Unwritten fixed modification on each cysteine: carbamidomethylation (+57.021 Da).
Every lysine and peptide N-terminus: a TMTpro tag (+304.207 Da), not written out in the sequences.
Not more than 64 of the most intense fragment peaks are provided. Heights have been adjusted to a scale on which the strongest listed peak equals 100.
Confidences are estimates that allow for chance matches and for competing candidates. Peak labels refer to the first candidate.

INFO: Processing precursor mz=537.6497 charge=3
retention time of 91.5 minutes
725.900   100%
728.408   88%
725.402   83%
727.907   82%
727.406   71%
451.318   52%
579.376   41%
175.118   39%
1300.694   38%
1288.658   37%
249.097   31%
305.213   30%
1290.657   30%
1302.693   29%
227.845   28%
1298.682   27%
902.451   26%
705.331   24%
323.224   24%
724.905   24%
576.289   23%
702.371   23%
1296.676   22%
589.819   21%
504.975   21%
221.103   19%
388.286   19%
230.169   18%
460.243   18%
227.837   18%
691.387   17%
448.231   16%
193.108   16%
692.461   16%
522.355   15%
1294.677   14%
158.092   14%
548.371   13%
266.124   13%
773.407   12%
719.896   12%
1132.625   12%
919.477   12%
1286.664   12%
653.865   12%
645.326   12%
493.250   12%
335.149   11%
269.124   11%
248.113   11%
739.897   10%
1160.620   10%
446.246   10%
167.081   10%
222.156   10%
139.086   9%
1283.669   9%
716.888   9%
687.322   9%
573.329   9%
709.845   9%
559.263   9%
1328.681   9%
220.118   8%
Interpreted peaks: 451.318 y1 +K, 522.355 y2 +A, 579.376 y3 +G, 692.461 y4 +L, 919.477 b5, 460.243 b5(2+), 1160.620 b8 +LGA, 573.329 b2-17, 702.371 b3-17, 773.407 b4-17, 902.451 b5-17, 1132.625 a8, 305.213 whole tag
Candidate peptides:
1. EREAELGAK | 99%
Mods: only the fixed ones | Formula: C57[13C]14H121N15[15N]4O22 | Theoretical neutral mass: 1609.9285 Da | Matched intensity: 18% | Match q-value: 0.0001 | Source protein: Polyadenylate-binding protein 4 (PABPC4, Q13310) | Position in protein: 178-186 | Organism: Homo sapiens

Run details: The sample under study is from Homo sapiens. Sample conditions: method: TMTpro 18-plex, Orbitrap HCD MS2. Digestion was done with trypsin. Note that fragmentation was by HCD.